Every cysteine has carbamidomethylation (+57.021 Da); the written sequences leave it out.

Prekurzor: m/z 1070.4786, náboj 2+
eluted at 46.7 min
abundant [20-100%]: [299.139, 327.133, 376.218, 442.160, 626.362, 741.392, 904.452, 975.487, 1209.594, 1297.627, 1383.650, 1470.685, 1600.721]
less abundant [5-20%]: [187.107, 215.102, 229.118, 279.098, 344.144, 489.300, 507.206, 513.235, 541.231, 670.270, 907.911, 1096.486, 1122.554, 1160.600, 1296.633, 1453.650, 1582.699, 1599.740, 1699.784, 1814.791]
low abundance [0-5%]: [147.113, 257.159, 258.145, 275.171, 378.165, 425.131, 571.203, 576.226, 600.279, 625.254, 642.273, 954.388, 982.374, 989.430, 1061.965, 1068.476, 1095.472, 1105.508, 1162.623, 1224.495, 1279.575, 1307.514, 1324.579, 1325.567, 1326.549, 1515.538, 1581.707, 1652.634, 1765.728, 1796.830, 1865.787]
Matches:
1. YYDVESSSSFAYDHITQK [99%]
Molecular formula: C96H134N22O34
Calculated mass: 2138.9433 Da
Share of listed intensity explained: 81%
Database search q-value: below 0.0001
Order taken from the database: none
Ions assigned: 147.11: y1 | 187.11: internal-DV-CO | 215.10: internal-DV | 229.12: internal-VE | 257.16: y2-H2O | 258.15: y2-NH3 | 275.17: y2 | 279.10: internal-YD | 299.14: a2 | 327.13: b2 | 344.14: internal-DVE | 376.22: y3 | 378.17: internal-YDV | 442.16: b3 | 489.30: y4 | 507.21: internal-YDVE | 513.24: a4 | 541.23: b4 | 626.36: y5 | 642.27: a5 | 670.27: b5 | 741.39: y6 | 904.45: y7 | 975.49: y8 | 1061.97: prec-NH3++ | 1122.55: y9 | 1209.59: y10 | 1296.63: y11 | 1297.63: y11 M+1 | 1383.65: y12 | 1453.65: y13-NH3 | 1470.69: y13 | 1581.71: y14-H2O | 1582.70: y14-NH3 | 1599.74: y14 | 1865.79: b16

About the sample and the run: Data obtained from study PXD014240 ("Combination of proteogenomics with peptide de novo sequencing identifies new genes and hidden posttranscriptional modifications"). The analysed material came from Sordaria macrospora. Conditions of this sample: strain: R19027 (wild type); genotype: wild type; genome: PRJNA391581; material: mycelium; time: 7 days; medium: BMM liquid medium; method: trypsin digestion, pH 8. Digested with trypsin.